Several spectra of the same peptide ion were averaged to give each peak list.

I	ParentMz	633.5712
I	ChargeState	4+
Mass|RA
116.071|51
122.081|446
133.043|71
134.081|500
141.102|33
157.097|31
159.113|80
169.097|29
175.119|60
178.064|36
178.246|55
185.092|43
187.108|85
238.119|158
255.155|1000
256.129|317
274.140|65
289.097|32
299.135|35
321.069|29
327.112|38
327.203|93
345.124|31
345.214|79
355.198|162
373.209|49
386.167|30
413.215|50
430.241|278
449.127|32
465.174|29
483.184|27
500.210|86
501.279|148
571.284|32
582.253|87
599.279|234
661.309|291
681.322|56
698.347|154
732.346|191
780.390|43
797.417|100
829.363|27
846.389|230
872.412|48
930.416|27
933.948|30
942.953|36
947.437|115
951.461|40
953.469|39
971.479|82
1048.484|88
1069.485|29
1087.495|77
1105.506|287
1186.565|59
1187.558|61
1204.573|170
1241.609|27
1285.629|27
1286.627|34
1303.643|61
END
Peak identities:
mz,ion
175.12,y1 +R
430.24,y4 +PSA
501.28,y5 +A
661.31,y6 +C[Carbamidomethyl]
732.35,y7 +A
846.39,y8 +N
947.44,y9 +T
1048.48,y10 +T
1105.51,y11 +G
1204.57,y12 +V
1303.64,y13 +V
951.46,y19++
413.22,y4-NH3
829.36,y8-NH3
930.42,y9-NH3
1087.50,y11-H2O
1186.57,y12-H2O
1187.56,y12-NH3
1285.63,y13-H2O
1286.63,y13-NH3
942.95,y19-NH3++
797.42,b8-NH3
238.12,internal APS-H2O
256.13,internal APS
274.14,internal VSS
299.14,internal PSN
373.21,internal VSSV
386.17,internal PSNS
500.21,internal PSNSN
599.28,internal PSNSNV
133.04,imm(C(cam))
Proposed peptide: TRVSSVPSNSNVVVGTTNAC[Carbamidomethyl]APSAR (99%)
Modified residues: carbamidomethylation on C20
Molecular formula: C102H175N35O38S
Intensity explained: 50%
Bonds covered: 12 of 24
Protein match: Keratin, type II cuticular Hb6 (KRT86, O43790)
Protein's organism: Homo sapiens

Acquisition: Sampled organism(s): Homo sapiens. Fragmentation: HCD.